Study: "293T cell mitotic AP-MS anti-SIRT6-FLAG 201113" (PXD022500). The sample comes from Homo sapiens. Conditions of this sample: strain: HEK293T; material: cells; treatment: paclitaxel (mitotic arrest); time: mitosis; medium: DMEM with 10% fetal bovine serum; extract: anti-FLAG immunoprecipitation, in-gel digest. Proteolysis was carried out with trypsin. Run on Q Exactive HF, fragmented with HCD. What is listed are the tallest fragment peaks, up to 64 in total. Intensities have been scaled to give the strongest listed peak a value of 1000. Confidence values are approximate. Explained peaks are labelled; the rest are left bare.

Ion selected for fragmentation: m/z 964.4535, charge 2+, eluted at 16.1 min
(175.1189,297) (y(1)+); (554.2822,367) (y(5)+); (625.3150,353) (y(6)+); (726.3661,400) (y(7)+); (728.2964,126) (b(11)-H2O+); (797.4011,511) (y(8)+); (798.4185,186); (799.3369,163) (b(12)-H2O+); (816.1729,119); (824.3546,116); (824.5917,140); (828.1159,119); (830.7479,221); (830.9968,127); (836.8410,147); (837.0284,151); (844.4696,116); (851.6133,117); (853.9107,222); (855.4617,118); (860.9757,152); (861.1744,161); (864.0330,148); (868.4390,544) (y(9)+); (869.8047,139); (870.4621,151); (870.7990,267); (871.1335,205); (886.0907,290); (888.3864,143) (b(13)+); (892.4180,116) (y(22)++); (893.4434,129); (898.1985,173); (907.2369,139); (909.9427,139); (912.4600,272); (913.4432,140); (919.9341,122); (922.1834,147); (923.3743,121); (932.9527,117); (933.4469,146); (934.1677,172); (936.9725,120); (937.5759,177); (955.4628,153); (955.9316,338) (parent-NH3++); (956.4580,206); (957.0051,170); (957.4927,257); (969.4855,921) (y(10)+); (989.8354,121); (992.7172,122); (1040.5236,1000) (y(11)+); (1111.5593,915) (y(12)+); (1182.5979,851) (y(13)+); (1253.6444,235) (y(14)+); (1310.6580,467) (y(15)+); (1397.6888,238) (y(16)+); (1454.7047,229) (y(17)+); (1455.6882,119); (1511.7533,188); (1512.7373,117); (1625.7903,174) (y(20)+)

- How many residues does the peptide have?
  The peptide has 24 residues.

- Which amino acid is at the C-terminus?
  Arginine, R.

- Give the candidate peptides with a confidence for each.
  1. GSSAGGGGSGAAAATAATAGGQHR (very strong)

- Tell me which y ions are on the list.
  y1, y5, y6, y7, y8, y9, y10, y11, y12, y13, y14, y15, y16, y17, y20 and y22.